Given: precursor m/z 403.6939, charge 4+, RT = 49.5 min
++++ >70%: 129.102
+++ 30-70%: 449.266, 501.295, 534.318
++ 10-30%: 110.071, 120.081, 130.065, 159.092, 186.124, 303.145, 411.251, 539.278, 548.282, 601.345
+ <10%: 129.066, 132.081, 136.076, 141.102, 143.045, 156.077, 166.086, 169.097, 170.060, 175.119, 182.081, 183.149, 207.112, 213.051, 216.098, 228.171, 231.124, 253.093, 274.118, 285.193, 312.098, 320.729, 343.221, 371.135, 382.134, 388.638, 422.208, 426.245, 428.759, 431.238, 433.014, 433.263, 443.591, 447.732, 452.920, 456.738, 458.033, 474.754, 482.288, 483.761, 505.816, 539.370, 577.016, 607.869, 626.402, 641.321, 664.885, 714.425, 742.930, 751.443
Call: TNDWEDHLAVKHF (99%)
Chemical formula: C73H102N20O22
Monoisotopic mass: 1610.7478 Da
Intensity explained: 26%
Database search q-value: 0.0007
Measured neutral mass: 1610.746 Da
Residues whose order the peaks leave open: T1-N2, A9-V10
Fragment annotation:
110.071,Imm-H
120.081,Imm-F
159.092,Imm-W
166.086,y1
216.098,b2
303.145,y2
382.134,internal-EDH
426.245,y7²⁺
431.238,y3
474.754,y8-H2O²⁺
483.761,y8²⁺
539.278,y9-H2O²⁺
548.282,y9²⁺
601.345,y5
641.321,y10²⁺
714.425,y6

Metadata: The study covers Escherichia coli and Homo sapiens. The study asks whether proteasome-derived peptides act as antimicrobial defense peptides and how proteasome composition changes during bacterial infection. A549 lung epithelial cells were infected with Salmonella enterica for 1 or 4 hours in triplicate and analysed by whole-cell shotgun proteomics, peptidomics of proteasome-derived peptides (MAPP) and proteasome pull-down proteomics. These are peptides measured without any protease digest. Acquisition details: instrument Orbitrap Exploris 480, fragmentation HCD.